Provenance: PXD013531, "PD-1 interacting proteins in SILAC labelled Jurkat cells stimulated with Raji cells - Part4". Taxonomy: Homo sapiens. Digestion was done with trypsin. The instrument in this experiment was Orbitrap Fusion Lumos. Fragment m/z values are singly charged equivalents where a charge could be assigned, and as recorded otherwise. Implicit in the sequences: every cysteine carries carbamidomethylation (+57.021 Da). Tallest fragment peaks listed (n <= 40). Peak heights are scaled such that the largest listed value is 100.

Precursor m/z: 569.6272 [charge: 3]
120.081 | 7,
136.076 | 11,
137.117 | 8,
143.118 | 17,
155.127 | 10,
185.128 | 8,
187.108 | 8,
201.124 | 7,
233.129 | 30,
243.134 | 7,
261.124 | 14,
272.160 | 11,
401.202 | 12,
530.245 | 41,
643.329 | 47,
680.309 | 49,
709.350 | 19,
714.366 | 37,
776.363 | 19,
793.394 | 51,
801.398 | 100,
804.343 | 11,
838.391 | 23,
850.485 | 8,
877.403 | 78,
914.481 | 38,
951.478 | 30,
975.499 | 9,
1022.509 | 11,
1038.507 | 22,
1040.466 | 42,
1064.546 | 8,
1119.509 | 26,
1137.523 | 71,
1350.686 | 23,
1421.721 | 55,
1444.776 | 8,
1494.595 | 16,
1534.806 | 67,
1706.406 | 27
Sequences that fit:
  NEK[+8.0142]DNALLSAIEESR[+10.0083] (prob. 0.99)
Modifications: a heavy SILAC label on K3 and a heavy SILAC label on R15
Cleavages seen: 9 of 14
From protein: Nuclear pore complex protein Nup93 (NUP93, Q8N1F7)
Organism: Homo sapiens
Neutral mass: 1705.860 Da
Order taken from the database: N1-A6
Peak labels: y7+ (801.398), b7+ (793.394), b6+ (680.309), y5+ (643.329), y4+ (530.245), y8+ (914.481), y6+ (714.366), b7-NH3+ (776.363), b13-H2O++ (709.350), y3+ (401.202), y2+ (272.160), b9-H2O+ (975.499), y1+ (185.128), b10+ (1064.546), internal-IE (243.134), internal-LS (201.124)